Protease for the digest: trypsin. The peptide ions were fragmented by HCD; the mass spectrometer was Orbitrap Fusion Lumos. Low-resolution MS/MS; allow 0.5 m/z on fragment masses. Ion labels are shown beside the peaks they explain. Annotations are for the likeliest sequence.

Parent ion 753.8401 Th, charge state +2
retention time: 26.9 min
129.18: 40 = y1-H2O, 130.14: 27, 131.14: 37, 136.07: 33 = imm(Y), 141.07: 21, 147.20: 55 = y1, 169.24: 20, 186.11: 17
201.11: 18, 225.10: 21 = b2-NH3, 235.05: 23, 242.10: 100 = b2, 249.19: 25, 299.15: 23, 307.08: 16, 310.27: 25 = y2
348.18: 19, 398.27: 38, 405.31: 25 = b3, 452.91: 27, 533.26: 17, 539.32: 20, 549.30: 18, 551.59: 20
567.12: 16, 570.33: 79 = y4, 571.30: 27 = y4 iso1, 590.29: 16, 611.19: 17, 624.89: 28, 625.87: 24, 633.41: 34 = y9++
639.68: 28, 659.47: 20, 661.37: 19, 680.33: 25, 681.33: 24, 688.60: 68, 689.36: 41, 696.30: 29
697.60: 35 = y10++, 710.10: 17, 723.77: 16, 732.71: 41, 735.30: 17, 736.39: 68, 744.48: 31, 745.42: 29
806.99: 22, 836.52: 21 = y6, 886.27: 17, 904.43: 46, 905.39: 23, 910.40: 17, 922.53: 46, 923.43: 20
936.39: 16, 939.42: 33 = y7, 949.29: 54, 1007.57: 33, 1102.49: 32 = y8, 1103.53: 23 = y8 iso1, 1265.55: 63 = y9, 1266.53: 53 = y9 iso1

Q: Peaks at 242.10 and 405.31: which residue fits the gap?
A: Gap 163.21: tyrosine (Y), residue mass 163.06.

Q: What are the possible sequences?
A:
- IQYYCHEPYYK: near certain, 99%

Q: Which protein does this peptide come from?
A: Complement C1r subcomponent (C1R, P00736), residues 402 to 412.

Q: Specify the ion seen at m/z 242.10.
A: Peak m/z 242.10 -> b2: the first 2 residues (IQ), charge 1+.

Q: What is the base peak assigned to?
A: The peak at m/z 242.10 is the ion b2, which here means the first 2 residues (IQ), charge 1+.